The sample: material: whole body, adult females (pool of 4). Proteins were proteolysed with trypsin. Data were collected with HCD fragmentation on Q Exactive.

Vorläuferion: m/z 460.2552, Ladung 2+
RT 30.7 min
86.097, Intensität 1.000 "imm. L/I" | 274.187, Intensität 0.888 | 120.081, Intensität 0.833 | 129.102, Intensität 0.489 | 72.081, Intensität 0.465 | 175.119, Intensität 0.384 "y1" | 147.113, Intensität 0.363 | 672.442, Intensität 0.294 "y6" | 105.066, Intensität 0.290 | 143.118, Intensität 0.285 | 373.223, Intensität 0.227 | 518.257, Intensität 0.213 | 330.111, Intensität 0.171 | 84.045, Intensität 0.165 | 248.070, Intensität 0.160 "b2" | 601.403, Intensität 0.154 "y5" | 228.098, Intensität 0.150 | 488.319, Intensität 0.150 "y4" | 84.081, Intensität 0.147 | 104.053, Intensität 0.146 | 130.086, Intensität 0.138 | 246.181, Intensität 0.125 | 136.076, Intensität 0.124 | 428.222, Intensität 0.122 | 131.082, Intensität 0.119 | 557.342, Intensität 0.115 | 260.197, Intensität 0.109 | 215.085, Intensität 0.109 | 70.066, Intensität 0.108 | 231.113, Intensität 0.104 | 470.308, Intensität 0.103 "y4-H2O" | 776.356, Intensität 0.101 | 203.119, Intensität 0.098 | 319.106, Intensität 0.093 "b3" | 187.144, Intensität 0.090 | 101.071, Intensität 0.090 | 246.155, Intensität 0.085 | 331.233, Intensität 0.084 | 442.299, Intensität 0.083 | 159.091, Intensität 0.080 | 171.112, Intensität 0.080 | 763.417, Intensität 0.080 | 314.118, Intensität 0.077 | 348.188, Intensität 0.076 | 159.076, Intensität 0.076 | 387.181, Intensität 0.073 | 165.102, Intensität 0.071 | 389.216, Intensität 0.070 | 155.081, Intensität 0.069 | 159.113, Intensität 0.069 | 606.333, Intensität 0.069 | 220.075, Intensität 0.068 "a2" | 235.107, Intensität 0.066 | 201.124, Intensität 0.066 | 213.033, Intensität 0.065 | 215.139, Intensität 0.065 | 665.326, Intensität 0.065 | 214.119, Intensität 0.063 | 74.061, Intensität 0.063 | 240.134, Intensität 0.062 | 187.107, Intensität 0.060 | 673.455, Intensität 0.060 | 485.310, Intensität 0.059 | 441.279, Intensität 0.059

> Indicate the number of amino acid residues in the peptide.
It contains 8 residues.

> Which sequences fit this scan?
SC(cam)ALSIIR (highly likely)

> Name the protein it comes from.
RNA helicase (PSYICH_LOCUS7741, A0A9P0CNC9), residues 226 to 233.